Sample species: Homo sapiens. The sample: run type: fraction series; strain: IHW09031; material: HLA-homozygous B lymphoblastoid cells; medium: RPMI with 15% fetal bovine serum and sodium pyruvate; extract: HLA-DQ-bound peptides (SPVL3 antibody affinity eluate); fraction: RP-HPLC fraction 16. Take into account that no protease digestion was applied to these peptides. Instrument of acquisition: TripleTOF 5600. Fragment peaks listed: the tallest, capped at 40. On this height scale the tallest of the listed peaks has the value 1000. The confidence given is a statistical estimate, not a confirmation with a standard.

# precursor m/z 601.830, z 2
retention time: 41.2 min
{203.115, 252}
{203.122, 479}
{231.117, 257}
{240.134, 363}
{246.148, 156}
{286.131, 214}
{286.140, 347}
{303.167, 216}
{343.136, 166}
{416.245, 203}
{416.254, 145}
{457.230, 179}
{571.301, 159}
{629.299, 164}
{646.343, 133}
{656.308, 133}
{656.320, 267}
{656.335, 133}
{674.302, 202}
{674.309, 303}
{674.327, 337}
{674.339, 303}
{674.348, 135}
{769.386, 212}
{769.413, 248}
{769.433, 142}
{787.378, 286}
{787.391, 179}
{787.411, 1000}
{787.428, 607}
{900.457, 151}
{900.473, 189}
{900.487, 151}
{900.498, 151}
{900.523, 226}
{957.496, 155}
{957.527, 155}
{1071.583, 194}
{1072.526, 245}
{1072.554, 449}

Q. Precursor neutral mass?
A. Multiplying (m/z − 1.00728) by 2 gives a neutral mass of 1201.645 Da.

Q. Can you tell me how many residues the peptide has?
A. 12 residues.

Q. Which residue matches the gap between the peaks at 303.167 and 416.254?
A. The two peaks differ by 113.087; this matches leucine or isoleucine (L/I), residue mass 113.084.

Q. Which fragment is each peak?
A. 246.148 -> y2, 303.167 -> y3, 416.254 -> y4, 231.117 -> b2, 674.309 -> b7, 787.411 -> b8, 900.487 -> b9, 957.496 -> b10, 1071.583 -> b11, 286.140 -> y3-NH3, 769.433 -> y8-NH3, 656.308 -> b7-H2O, 769.386 -> b8-H2O, 203.122 -> a2

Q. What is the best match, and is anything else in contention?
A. MVEGSGLLLGNL [99%]

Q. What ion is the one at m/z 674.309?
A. m/z 674.309 represents b7, namely the first 7 residues (MVEGSGL), charge 1+.

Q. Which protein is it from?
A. Protein-glutamine gamma-glutamyltransferase E (TGM3, Q08188), residues 631 to 642.

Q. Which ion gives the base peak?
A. You are looking at b8 at m/z 787.411, which corresponds to the first 8 residues (MVEGSGLL), charge 1+.